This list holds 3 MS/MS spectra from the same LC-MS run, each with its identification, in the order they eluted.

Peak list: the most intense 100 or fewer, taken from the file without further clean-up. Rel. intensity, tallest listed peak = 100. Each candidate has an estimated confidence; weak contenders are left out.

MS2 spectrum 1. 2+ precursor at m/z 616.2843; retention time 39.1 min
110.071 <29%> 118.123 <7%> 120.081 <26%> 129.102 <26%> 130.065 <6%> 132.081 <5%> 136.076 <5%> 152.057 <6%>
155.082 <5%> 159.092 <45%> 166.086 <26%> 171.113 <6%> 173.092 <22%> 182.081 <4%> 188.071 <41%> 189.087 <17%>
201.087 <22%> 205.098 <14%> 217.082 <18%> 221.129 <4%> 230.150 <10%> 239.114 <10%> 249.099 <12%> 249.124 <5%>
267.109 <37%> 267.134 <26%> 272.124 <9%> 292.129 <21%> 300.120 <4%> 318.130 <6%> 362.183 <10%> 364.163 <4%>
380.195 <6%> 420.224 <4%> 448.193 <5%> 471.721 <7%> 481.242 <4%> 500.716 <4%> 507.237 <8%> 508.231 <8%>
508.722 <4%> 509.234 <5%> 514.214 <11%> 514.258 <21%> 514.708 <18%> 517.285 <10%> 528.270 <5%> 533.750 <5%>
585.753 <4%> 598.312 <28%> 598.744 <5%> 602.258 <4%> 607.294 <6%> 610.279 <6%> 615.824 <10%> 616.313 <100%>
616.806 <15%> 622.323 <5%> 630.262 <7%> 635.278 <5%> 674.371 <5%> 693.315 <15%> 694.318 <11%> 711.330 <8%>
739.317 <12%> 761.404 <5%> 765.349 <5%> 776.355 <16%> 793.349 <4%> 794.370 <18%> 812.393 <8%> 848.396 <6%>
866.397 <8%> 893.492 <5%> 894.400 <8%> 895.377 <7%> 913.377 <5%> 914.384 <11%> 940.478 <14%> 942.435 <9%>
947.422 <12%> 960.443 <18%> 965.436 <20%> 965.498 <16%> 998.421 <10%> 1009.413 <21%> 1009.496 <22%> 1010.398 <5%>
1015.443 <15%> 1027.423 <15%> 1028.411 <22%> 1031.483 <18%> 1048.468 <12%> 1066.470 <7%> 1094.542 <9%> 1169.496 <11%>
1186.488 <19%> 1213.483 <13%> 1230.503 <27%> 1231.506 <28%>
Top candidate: AEAPEHGTTATF (0.99)
Chemical formula: C53H78N14O20; Calculated mass: 1230.5517 Da; Precursor error: +1.9 ppm; Precursor neutral mass: 1230.554 Da; Residues the ladder does not order: A1-E2, P4-H6, G7-T8
Peak assignments:
m/z 166.086: y1
m/z 267.134: y2
m/z 960.443: y9
m/z 1031.483: y10
m/z 201.087: b2
m/z 272.124: b3
m/z 635.278: b6
m/z 793.349: b8
m/z 894.400: b9
m/z 965.436: b10
m/z 1066.470: b11
m/z 533.750: b11++
m/z 249.124: y2-H2O
m/z 942.435: y9-H2O
m/z 471.721: y9-H2O++
m/z 507.237: y10-H2O++
m/z 947.422: b10-H2O
m/z 1048.468: b11-H2O
m/z 173.092: a2
m/z 765.349: a8
m/z 866.397: a9
m/z 364.163: internal PEH
m/z 110.071: imm H
m/z 120.081: imm F
Likely also present: HEIETTTKSW/2 at m/z 616.30, with y1 205.098, b2 267.109, y2 292.129, b3 380.195, y3 420.224, b4 509.234, b5 610.279, y5 622.323, b6 711.330, b8 940.478, y8 965.498, y9 1094.542

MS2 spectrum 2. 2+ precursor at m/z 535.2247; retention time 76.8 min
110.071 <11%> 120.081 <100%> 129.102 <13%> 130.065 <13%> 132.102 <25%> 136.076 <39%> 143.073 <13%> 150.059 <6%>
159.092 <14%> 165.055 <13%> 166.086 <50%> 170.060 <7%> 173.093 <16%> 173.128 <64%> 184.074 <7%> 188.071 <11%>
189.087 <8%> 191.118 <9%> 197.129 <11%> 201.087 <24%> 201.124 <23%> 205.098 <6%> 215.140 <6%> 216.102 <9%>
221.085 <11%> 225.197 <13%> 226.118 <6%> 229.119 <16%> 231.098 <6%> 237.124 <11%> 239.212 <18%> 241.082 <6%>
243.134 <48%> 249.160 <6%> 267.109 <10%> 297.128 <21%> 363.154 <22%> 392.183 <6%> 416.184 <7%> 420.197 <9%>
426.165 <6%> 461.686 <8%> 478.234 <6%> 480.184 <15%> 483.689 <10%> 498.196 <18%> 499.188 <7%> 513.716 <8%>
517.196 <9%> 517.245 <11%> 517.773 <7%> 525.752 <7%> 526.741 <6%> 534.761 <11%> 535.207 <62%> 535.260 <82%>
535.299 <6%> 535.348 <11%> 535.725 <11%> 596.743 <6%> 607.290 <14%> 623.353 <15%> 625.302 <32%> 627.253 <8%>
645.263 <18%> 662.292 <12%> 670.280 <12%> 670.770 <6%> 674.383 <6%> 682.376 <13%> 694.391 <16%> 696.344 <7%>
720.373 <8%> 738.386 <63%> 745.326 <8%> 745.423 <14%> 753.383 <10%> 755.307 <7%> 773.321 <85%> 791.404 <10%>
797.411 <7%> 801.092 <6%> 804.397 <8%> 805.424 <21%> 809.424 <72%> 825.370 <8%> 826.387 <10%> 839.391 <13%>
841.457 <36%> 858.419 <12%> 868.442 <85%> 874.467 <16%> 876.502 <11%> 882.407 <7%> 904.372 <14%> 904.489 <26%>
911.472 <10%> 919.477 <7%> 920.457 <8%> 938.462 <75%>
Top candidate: HEGSSFQMF (0.99)
Chemical formula: C47H64N12O15S; Calculated mass: 1068.4335 Da; Precursor error: +1.3 ppm; Precursor neutral mass: 1068.435 Da; Residues the ladder does not order: H1-E2, G3-S5
Peak assignments:
m/z 166.086: y1
m/z 297.128: y2
m/z 267.109: b2
m/z 498.196: b5
m/z 645.263: b6
m/z 773.321: b7
m/z 480.184: b5-H2O
m/z 627.253: b6-H2O
m/z 755.307: b7-H2O
m/z 745.326: a7
m/z 110.071: imm H
m/z 120.081: imm F

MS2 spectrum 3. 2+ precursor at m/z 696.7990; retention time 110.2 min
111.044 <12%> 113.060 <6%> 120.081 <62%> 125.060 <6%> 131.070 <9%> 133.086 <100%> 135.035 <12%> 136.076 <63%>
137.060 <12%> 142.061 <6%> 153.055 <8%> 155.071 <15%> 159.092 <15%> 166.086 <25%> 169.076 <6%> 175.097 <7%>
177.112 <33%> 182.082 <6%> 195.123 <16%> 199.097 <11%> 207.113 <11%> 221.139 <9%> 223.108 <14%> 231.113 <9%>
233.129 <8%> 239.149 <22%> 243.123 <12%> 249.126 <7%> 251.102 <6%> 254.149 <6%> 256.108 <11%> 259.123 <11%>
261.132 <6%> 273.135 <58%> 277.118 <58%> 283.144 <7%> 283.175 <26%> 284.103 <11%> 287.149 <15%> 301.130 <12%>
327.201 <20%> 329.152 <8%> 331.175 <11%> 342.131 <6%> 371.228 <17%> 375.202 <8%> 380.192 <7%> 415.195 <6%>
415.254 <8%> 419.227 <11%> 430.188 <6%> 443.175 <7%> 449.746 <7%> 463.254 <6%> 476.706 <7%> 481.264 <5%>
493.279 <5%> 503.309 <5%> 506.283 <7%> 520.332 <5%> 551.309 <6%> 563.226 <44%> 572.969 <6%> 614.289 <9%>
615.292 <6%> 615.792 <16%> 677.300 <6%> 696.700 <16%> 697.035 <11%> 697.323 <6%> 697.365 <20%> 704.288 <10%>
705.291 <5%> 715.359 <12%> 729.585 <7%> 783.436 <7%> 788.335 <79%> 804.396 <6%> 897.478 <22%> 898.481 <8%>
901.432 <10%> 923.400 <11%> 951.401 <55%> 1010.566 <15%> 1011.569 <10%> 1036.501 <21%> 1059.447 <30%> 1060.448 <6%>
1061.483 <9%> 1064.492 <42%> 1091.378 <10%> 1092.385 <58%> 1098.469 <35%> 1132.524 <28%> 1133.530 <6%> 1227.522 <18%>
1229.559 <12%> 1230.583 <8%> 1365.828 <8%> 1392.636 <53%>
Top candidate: HYFDPQYFEF (0.99)
Chemical formula: C70H81N13O18; Calculated mass: 1391.5823 Da; Precursor error: +0.9 ppm; Precursor neutral mass: 1391.583 Da; Residues the ladder does not order: H1-Y2, F3-D4, P5-Q6
Peak assignments:
m/z 166.086: y1
m/z 301.130: b2
m/z 563.226: b4
m/z 788.335: b6
m/z 951.401: b7
m/z 1098.469: b8
m/z 1227.522: b9
m/z 277.118: y2-H2O
m/z 430.188: b3-H2O
m/z 273.135: a2
m/z 923.400: a7
m/z 120.081: imm F
m/z 136.076: imm Y

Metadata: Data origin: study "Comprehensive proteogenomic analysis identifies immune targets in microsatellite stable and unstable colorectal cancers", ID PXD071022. Derived from Homo sapiens. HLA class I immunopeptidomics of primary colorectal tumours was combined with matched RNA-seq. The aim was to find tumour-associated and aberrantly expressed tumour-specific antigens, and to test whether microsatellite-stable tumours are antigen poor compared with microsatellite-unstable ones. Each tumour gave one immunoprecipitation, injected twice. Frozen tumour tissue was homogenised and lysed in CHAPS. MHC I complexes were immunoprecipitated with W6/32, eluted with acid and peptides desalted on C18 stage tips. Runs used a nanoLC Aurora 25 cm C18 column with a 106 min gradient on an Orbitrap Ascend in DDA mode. Recorded for this sample: material: primary tumor tissue (sigmoid colon); clinical group: colon adenocarcinoma; extract: HLA class I peptides (W6/32 immunoprecipitation). The spectra come from peptides that were not subjected to protease digestion. Instrument | Orbitrap Ascend.